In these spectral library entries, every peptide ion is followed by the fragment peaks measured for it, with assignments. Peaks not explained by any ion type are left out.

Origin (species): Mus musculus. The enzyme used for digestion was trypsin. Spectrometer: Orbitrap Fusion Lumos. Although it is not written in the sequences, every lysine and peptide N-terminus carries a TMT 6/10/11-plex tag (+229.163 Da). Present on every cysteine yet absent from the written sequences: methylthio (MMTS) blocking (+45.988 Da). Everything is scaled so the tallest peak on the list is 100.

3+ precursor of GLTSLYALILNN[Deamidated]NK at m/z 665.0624
  136.075 / 50 imm(Y)
  230.170 / 36 whole tag
  376.275 / 29 y(1)
  473.328 / 10 a(3)
  490.318 / 71 y(2)
  501.323 / 6 b(3)
  570.345 / 9 b(4)-H2O
  588.355 / 15 b(4)
  605.345 / 38 y(3)
  673.444 / 7 a(5)
  701.439 / 83 b(5)
  702.362 / 15 y(4)-NH3
  719.388 / 61 y(4)
  815.446 / 8 y(5)-NH3
  832.472 / 34 y(5)
  864.502 / 44 b(6)
  935.539 / 100 b(7)
  945.554 / 10 y(6)
  1048.623 / 43 b(8)
Conf.: 98%

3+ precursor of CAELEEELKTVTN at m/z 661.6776
  102.055 / 44 imm(E)
  133.061 / 33 y(1)
  217.082 / 23 y(2)-NH3
  230.170 / 74 whole tag
  234.108 / 61 y(2)
  450.204 / 15 b(2)
  579.247 / 100 b(3)
  600.392 / 14 int. ELK
  692.331 / 90 b(4)
  775.404 / 57 b(9)++
  775.905 / 90 b(9)++ iso1
  791.482 / 20 y(5)
  816.922 / 39 b(10)-H2O++
  817.424 / 65 b(10)-H2O++ iso1
  821.373 / 81 b(5)
  825.928 / 34 b(10)++
  826.429 / 60 b(10)++ iso1
  875.462 / 15 b(11)++
  875.963 / 20 b(11)++ iso1
  950.415 / 44 b(6)
  1079.458 / 41 b(7)
Conf.: 99%